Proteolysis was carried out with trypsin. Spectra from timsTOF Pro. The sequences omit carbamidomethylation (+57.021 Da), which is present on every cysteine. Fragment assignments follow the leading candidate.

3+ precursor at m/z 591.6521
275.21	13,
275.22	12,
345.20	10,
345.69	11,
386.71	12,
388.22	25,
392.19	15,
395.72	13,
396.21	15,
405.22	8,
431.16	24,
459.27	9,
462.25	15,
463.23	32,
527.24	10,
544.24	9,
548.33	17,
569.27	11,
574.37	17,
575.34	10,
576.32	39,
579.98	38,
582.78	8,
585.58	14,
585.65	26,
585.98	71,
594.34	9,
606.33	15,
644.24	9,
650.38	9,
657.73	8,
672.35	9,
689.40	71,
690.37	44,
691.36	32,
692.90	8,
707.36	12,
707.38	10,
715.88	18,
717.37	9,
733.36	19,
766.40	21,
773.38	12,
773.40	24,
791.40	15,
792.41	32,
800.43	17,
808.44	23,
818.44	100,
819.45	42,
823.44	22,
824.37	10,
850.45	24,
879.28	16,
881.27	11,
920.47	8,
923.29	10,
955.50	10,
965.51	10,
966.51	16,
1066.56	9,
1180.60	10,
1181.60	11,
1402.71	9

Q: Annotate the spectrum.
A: 275.21: y2 +KK | 574.37: y4 +WL | 689.40: y5 +D | 345.20: y5(2+) | 818.44: y6 +E | 965.51: y7 +F | 1066.56: y8 +T | 1180.60: y9 +N | 715.88: y11(2+) +HL | 766.40: y12(2+) +T | 707.38: b6 | 808.44: b7 +T | 955.50: b8 +F | 800.43: y6-H2O | 707.36: y11-NH3(2+) | 462.25: b4-H2O | 463.23: b4-NH3 | 575.34: b5-H2O | 576.32: b5-NH3 | 791.40: b7-NH3 | 395.72: b7-H2O(2+) | 396.21: b7-NH3(2+) | 585.65: p-H2O(3+) | 585.98: p-NH3(3+) | 431.16: internal EDW | 544.24: internal EDWL | 1181.60: y9 13C

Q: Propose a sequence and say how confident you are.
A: QLTHLNTFEDWLKK [very high]

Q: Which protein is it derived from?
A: NmrA-like family domain-containing protein 1 (EDS130_LOCUS29294, A0A814K5K7, Adineta ricciae), residues 287 to 300; the same sequence is also encoded elsewhere (other genes: 3).

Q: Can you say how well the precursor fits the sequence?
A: m/z (calc) = 591.6492; error = +4.9 ppm.

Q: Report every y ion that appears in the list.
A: y2, y4, y5, y6, y7, y8, y9, y11 and y12.